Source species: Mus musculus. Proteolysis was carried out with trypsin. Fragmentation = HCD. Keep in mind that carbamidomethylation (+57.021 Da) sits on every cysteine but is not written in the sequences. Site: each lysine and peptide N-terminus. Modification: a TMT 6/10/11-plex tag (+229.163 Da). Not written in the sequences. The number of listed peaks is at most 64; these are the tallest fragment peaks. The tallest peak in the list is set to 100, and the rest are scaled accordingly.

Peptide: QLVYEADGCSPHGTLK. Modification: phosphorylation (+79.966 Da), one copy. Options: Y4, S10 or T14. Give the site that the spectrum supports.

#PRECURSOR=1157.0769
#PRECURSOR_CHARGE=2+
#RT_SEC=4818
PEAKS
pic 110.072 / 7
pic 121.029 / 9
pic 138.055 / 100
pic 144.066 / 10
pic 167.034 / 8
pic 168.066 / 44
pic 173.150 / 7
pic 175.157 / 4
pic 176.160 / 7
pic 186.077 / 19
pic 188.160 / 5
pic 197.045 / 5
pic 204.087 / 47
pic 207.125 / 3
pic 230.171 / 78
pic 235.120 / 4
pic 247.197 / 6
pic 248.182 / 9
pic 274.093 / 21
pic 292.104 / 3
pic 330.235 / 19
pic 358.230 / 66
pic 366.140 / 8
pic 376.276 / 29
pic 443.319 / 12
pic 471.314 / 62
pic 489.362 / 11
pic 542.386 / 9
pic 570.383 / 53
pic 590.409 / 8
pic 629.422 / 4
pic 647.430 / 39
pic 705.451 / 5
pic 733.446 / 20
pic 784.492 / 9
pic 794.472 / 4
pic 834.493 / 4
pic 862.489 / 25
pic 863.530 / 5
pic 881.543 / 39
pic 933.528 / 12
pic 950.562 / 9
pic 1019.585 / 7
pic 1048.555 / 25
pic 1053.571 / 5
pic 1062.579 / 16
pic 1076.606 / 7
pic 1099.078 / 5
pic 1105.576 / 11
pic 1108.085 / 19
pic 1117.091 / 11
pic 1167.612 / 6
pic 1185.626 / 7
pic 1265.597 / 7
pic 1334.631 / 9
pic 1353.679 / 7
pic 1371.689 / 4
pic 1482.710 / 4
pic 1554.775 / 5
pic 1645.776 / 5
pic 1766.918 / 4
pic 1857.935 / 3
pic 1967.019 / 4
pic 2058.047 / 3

The peptide is QLVYEADGCS[+79.9663]PHGTLK; the site is S10. Looking at y4 at 647.430, y5 at 784.492 and y6 at 881.543, the match is with S10, not with T14. Putting the modification on S10 matches b4 at 733.446, b5 at 862.489 and b7 at 1048.555; putting it on Y4 does not.

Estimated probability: 0.99
Assignments:
110.072: imm. H
207.125: PH-28 internal
230.171: whole tag
235.120: PH internal
330.235: a1
358.230: b1
376.276: y1
443.319: a2
471.314: b2
489.362: y2
542.386: a3
570.383: b3
590.409: y3
629.422: y4-18
647.430: y4
705.451: a4
733.446: b4
784.492: y5
834.493: a5
862.489: b5
863.530: y6-18
881.543: y6
933.528: b6
950.562: y7-98
1048.555: b7
1105.576: b8
1108.085: prec-98^2
1167.612: y9-98
1265.597: b9
1334.631: b10-98
1353.679: y11-98
1645.776: y13-98
1857.935: y15-98